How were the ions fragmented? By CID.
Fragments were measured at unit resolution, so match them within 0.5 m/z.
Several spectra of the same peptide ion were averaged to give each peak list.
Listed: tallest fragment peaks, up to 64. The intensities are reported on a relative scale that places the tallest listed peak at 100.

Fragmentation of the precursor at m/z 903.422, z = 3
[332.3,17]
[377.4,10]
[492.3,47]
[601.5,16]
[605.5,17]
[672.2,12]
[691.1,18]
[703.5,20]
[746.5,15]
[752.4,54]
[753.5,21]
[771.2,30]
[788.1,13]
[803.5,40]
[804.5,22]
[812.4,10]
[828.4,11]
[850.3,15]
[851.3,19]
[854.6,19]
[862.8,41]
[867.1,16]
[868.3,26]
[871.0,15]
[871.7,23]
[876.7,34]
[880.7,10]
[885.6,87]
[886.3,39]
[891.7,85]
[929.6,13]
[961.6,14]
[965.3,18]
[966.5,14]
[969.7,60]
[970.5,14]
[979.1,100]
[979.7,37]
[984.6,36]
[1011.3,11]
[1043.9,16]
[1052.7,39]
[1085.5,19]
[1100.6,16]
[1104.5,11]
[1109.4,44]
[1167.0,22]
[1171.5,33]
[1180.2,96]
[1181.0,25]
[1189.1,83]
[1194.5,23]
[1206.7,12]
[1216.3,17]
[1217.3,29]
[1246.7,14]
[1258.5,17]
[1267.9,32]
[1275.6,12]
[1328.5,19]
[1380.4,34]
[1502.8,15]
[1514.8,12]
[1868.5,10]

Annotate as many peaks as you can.
m/z 492.3: y4
m/z 605.5: y5
m/z 752.4: y6
m/z 851.3: y7
m/z 965.3: y8
m/z 1194.5: y10
m/z 1380.4: y12
m/z 691.1: y12^2+
m/z 812.4: y14^2+
m/z 862.8: y15^2+
m/z 969.7: y17^2+
m/z 1189.1: y22^2+
m/z 332.3: b3
m/z 601.5: b6
m/z 672.2: b7
m/z 771.2: b8
m/z 885.6: b9
m/z 984.6: b10
m/z 1085.5: b11
m/z 1328.5: b13
m/z 1514.8: b15
m/z 929.6: b18^2+
m/z 979.1: b19^2+
m/z 1052.7: b20^2+
m/z 1109.4: b21^2+
m/z 1167.0: b22^2+
m/z 1217.3: b23^2+
m/z 1267.9: b24^2+
m/z 746.5: y13-H2O^2+
m/z 803.5: y14-H2O^2+
m/z 1180.2: y22-H2O^2+
m/z 753.5: y6 isotope

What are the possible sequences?
M[Oxidation]LAPTAAVNVTNEGENDNVM[Oxidation]IDTTR
Match confidence: high, 99%

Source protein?
Pre-rRNA-processing protein pno1 (rbp28, O14044), residues 1 to 25.

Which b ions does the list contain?
b3, b6, b7, b8, b9, b10, b11, b13, b15, b18, b19, b20, b21, b22, b23 and b24.